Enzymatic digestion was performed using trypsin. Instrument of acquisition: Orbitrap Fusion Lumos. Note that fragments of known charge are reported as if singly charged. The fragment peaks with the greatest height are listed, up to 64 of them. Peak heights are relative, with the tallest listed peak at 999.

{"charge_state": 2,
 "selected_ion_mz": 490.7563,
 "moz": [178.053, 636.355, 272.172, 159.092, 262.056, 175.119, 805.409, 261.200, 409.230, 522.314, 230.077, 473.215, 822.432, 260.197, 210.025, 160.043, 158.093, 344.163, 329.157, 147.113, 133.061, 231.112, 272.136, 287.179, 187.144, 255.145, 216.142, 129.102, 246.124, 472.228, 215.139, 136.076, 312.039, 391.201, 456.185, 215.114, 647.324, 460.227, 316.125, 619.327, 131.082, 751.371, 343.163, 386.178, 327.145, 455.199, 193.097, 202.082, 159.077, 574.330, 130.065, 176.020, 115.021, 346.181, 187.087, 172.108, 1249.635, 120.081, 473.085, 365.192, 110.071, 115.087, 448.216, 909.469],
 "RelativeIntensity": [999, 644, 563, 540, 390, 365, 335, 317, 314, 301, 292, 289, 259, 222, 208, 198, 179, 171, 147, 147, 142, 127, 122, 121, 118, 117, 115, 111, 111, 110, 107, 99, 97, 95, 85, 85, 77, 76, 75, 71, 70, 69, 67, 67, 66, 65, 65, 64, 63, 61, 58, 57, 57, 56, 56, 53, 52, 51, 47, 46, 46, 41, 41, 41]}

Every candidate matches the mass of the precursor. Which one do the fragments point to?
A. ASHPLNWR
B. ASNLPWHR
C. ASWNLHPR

C, sequence ASWNLHPR. The number of matched b and y ions is 4 for A, 4 for B and 8 for C.

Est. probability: 99%
Annotated peaks:
- 636.355: y5
- 272.172: y2
- 159.092: imm(W)
- 175.119: y1
- 805.409: y6-NH3
- 409.230: y3
- 522.314: y4
- 822.432: y6
- 158.093: y1-NH3
- 255.145: y2-NH3
- 619.327: y5-NH3
- 131.082: a2
- 327.145: b3-H2O
- 159.077: b2
- 365.192: NLH internal
- 110.071: imm(H)
- 909.469: y7